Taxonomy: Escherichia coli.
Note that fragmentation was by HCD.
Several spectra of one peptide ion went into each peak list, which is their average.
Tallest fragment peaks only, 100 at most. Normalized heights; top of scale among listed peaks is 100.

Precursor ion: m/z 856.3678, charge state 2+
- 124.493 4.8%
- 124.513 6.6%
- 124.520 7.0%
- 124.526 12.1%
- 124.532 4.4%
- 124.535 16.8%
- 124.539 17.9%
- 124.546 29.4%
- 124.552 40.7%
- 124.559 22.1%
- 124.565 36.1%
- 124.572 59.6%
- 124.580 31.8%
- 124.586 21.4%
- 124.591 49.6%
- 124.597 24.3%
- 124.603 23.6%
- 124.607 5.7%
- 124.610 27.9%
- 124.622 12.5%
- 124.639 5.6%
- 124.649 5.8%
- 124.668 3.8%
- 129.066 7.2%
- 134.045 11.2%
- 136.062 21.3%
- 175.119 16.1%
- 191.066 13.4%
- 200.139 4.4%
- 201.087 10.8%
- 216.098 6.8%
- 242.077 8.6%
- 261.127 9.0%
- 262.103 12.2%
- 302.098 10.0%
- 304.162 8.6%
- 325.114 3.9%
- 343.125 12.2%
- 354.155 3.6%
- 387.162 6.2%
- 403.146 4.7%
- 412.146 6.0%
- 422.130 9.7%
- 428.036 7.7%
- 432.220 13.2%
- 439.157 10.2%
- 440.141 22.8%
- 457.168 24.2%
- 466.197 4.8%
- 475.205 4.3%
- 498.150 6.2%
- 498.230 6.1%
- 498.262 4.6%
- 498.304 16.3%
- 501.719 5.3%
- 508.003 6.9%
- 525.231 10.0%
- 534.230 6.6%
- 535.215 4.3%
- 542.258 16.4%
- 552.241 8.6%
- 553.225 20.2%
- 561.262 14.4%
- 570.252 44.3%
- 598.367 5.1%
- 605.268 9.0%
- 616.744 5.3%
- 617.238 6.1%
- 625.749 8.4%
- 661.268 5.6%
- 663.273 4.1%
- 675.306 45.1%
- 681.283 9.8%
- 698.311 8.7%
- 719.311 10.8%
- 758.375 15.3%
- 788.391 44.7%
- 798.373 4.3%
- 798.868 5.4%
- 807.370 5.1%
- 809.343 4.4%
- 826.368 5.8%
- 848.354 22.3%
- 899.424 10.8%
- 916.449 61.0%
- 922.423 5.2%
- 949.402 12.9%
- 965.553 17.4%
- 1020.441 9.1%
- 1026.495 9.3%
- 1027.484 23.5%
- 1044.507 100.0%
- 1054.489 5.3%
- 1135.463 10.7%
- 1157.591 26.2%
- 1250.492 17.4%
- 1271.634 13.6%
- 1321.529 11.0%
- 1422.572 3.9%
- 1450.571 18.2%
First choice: GS(ph)DTNIQQLNEQER
Confidence: uncertain, 55%
Lower-ranked matches: GSDT(ph)NIQQLNEQER [uncertain, 45%]
Assignments for the first candidate: y1 at 175.119, b3-98 at 242.077, y2 at 304.162, b4-98 at 343.125, y3 at 432.220, b5-98 at 457.168, y4 at 561.262, b6-98 at 570.252, y5 at 675.306, b7-98 at 698.311, y6 at 788.391, b8-98 at 826.368, y7-17 at 899.424, y7 at 916.449, y8-18 at 1026.495, y8-17 at 1027.484, y8 at 1044.507, y9 at 1157.591, y10 at 1271.634